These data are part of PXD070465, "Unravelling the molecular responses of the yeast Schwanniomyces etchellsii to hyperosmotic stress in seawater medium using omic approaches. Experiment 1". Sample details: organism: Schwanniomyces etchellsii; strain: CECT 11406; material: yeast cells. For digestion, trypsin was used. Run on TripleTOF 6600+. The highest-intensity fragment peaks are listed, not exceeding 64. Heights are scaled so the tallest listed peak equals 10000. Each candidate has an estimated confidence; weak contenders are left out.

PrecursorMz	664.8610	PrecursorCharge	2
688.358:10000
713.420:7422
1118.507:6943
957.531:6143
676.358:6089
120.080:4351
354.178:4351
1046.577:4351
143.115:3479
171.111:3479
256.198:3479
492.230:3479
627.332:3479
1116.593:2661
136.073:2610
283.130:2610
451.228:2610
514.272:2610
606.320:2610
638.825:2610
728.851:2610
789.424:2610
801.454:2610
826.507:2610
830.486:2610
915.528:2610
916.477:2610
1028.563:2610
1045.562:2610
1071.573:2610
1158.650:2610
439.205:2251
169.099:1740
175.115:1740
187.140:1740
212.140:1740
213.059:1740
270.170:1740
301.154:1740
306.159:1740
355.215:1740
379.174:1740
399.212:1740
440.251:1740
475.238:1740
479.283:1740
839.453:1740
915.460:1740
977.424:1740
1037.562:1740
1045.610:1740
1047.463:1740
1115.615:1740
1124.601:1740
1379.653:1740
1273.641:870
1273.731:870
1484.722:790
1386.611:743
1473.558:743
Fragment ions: b3 301.154; y2 306.159; y3 492.230; y10-H2O²⁺ 606.320; y5 688.358; y6 801.454; y8 1028.563; y9 1115.615
Best candidate: VNSINLPVWMR - 99%
Modifications: none
Explained intensity: 17%
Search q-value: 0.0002